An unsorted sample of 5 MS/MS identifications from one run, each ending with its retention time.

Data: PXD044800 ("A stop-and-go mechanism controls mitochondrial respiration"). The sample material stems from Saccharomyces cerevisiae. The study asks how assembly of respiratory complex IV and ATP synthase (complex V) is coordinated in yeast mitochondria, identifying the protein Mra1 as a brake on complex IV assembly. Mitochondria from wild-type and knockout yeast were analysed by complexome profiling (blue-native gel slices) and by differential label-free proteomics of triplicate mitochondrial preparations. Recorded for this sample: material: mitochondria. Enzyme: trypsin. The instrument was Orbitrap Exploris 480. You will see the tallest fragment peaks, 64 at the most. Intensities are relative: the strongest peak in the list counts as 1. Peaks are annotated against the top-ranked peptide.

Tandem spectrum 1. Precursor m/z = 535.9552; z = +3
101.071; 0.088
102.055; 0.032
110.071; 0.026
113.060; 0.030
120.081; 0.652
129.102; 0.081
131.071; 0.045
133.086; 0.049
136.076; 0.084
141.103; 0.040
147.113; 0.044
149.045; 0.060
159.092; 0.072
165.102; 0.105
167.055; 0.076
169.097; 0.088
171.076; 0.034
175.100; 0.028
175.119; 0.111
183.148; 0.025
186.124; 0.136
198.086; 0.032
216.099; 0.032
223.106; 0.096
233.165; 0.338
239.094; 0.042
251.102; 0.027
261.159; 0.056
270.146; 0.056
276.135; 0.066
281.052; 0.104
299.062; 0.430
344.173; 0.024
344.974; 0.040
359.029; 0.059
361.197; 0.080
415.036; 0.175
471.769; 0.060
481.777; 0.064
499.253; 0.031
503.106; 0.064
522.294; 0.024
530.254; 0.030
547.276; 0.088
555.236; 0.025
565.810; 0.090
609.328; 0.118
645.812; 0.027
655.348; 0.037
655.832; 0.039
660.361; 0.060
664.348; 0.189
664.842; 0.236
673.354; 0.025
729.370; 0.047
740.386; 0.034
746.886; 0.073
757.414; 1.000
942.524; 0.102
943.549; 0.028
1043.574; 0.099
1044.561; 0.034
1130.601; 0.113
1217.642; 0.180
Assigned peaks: Q immonium = 101.071 | F immonium = 120.081 | W immonium = 159.092 | y_1 = 175.119 | int QS-H2O = 198.086 | int QS = 216.099 | a_2 = 233.165 | b_2 = 261.159 | int FQ = 276.135 | y_2-NH3 = 344.173 | y_2 = 361.197 | y_6 2+ = 471.769 | y_7 2+ = 522.294 | y_3-NH3 = 530.254 | y_3 = 547.276 | y_8 2+ = 565.810 | y_9 2+ = 609.328 | y_4 = 660.361 | y_10-H2O 2+ = 664.348 | y_10-NH3 2+ = 664.842 | y_10 2+ = 673.354 | y_5-NH3 = 740.386 | y_11 2+ = 746.886 | y_5 = 757.414 | y_6 = 942.524 | y_7 = 1043.574 | y_8 = 1130.601 | y_9 = 1217.642
Candidate: IFQSSTK[+57.0215]PLWWR
Conf.: very likely
Runners-up: none
Elution time: 105.5 minutes

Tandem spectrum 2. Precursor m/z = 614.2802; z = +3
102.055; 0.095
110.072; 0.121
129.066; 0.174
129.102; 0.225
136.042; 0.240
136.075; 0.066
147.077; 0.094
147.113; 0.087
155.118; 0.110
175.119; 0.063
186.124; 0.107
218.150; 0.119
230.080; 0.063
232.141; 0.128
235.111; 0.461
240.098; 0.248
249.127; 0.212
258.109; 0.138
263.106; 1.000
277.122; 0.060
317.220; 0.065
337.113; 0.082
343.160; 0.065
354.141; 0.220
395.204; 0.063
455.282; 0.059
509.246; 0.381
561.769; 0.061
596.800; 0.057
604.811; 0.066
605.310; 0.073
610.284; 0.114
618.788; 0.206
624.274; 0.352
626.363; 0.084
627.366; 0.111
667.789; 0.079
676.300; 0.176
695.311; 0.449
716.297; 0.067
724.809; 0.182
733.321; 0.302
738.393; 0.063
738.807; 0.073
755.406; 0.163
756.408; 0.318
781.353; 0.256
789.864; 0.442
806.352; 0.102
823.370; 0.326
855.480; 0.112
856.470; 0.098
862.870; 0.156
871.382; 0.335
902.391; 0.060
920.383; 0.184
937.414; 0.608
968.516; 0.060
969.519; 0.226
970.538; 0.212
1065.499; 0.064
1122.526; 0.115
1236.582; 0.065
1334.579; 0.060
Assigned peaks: Y immonium = 136.075 | y_1 = 175.119 | int GK = 186.124 | y_2 = 232.141 | a_2 = 235.111 | int M[+31.9898]L-CO = 249.127 | b_2 = 263.106 | int M[+31.9898]L = 277.122 | int LND = 343.160 | y_3 = 395.204 | y_4 = 509.246 | y_10 2+ = 561.769 | y_11 2+ = 618.788 | y_5 = 624.274 | y_12-NH3 2+ = 667.789 | y_12 2+ = 676.300 | y_6 = 695.311 | y_13-NH3 2+ = 724.809 | y_13 2+ = 733.321 | y_14-NH3 2+ = 781.353 | y_14 2+ = 789.864 | y_7-NH3 = 806.352 | y_7 = 823.370 | y_15-NH3 2+ = 862.870 | y_15 2+ = 871.382 | y_8-NH3 = 920.383 | y_8 = 937.414 | y_9 = 1065.499 | y_10 = 1122.526 | y_11 = 1236.582 | y_12-NH3 = 1334.579
Candidate: VM[+31.9898]LNDNGKNQADNYGR
Conf.: very likely
Runners-up: none
Elution time: 50.6 minutes

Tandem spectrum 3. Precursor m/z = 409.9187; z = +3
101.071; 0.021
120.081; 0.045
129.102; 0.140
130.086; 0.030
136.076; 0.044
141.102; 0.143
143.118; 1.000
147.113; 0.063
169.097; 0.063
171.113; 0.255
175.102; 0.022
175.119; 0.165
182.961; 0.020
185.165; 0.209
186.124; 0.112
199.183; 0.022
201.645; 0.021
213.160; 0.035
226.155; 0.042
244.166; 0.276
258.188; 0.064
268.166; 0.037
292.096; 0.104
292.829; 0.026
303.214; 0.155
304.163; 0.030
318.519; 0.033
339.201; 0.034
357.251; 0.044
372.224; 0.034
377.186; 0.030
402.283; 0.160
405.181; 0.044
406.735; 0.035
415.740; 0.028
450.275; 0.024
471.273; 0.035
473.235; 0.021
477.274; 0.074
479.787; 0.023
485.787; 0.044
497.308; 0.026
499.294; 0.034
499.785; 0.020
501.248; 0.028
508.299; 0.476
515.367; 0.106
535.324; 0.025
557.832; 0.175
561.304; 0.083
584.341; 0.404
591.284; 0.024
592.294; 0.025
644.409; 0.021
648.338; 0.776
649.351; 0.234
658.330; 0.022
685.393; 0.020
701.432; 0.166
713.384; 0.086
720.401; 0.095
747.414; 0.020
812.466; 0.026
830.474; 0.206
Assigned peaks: y_1 = 175.119 | a_2 = 185.165 | y_3 2+ = 201.645 | b_2 = 213.160 | y_4 2+ = 258.188 | y_2 = 303.214 | y_8 3+ = 339.201 | y_9 3+ = 372.224 | y_3 = 402.283 | y_7-H2O 2+ = 406.735 | y_7 2+ = 415.740 | y_8-H2O 2+ = 499.294 | y_8-NH3 2+ = 499.785 | y_8 2+ = 508.299 | y_4 = 515.367 | y_9 2+ = 557.832 | b_5 = 584.341 | y_5 = 644.409 | a_6 = 685.393 | y_6 = 701.432 | b_6 = 713.384 | y_7-H2O = 812.466 | y_7 = 830.474
Candidate: LVK[+57.0215]EGELVKR
Conf.: very likely
Runners-up: none
Elution time: 42.4 minutes

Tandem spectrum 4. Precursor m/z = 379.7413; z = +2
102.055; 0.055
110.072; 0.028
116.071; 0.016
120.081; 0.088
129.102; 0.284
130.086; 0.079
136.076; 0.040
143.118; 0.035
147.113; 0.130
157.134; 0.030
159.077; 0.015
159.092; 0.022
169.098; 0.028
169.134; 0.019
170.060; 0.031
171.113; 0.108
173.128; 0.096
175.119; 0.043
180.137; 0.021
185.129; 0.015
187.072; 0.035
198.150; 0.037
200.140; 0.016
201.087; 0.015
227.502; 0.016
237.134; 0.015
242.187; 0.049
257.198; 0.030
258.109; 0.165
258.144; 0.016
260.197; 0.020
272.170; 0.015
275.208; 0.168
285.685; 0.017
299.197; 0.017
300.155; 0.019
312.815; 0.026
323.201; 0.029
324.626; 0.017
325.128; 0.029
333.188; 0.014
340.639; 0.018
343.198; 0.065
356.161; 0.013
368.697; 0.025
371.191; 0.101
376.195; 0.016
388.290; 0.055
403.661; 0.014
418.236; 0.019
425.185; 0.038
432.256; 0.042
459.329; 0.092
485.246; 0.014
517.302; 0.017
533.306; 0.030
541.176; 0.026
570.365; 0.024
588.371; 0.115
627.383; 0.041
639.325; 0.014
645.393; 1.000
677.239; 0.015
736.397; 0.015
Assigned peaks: E immonium = 102.055 | y_1-H2O = 129.102 | y_1-NH3 = 130.086 | a_2 = 143.118 | y_1 = 147.113 | int AI-CO = 157.134 | int GE-CO = 159.077 | b_2 = 171.113 | int AI = 185.129 | int GE = 187.072 | int EA = 201.087 | int IK = 242.187 | y_2-H2O = 257.198 | int GEA = 258.109 | y_2 = 275.208 | y_5-H2O 2+ = 285.685 | b_3 = 300.155 | y_6 2+ = 323.201 | a_4 = 343.198 | b_4 = 371.191 | y_3 = 388.290 | y_4 = 459.329 | y_5-H2O = 570.365 | y_5 = 588.371 | y_6-H2O = 627.383 | y_6 = 645.393
Candidate: IGEAIKK
Conf.: near certain
Runners-up: none
Elution time: 66.1 minutes

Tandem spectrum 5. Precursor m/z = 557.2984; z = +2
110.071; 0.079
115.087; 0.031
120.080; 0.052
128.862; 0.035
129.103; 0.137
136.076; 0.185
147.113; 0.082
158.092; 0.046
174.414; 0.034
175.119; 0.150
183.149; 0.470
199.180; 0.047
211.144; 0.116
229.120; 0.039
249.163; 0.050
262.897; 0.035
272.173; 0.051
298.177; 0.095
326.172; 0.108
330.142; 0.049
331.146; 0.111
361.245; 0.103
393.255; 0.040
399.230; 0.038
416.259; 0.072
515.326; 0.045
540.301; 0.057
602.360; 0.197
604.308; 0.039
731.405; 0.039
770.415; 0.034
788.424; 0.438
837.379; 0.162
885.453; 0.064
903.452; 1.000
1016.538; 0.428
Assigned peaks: y_1-NH3 = 158.092 | y_1 = 175.119 | a_2 = 183.149 | b_2 = 211.144 | int LD = 229.120 | a_3 = 298.177 | b_3 = 326.172 | y_3-NH3 = 399.230 | y_3 = 416.259 | y_4 = 515.326 | y_5 = 602.360 | y_6 = 731.405 | y_7-H2O = 770.415 | y_7 = 788.424 | y_8 = 903.452 | y_9 = 1016.538
Candidate: PLDGESVIQR
Conf.: near certain
Runners-up: none
Elution time: 67.9 minutes